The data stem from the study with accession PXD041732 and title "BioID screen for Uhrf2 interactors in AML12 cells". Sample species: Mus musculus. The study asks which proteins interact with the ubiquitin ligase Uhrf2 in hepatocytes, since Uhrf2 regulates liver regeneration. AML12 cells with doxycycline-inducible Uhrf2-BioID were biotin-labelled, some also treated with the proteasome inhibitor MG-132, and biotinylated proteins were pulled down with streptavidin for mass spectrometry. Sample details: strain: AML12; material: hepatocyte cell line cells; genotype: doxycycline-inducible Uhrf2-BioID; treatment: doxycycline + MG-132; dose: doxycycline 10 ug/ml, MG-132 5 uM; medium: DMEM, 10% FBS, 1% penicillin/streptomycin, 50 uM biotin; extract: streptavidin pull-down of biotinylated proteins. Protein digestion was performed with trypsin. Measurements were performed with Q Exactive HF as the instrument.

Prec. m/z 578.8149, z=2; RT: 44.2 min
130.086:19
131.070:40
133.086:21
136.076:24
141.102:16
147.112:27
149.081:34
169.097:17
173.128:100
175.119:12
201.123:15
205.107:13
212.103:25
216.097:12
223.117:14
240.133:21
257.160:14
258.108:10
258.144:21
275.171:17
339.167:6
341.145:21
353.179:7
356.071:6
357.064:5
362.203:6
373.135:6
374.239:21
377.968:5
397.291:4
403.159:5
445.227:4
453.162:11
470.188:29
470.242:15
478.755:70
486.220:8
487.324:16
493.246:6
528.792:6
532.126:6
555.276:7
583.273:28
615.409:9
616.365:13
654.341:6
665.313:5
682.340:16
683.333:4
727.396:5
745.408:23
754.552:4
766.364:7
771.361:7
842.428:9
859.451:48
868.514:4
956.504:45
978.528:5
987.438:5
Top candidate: SLPNEEIVQK (very strong, 99%)
Formula: C50H85N13O18 | Intensity explained: 63% | Backbone bonds with an ion: 8 of 9 | Precursor neutral mass: 1155.615 Da | Residues whose order the peaks leave open: S1-L2
Labelled peaks:
y1-NH3 130.09
y1 147.11
a2 173.13
b2 201.12
internal PN 212.10
y2-H2O 257.16
y2-NH3 258.14
y2 275.17
internal PNE 341.15
internal NEE 373.14
y3 374.24
internal PNEE 470.19
y8-NH3++ 470.24
y8++ 478.76
internal NEEI 486.22
y4 487.32
internal PNEEI 583.27
y5 616.37
internal PNEEIV 682.34
y6-H2O 727.40
y6 745.41
b7-NH3 766.36
y7-NH3 842.43
y7 859.45
y8 956.50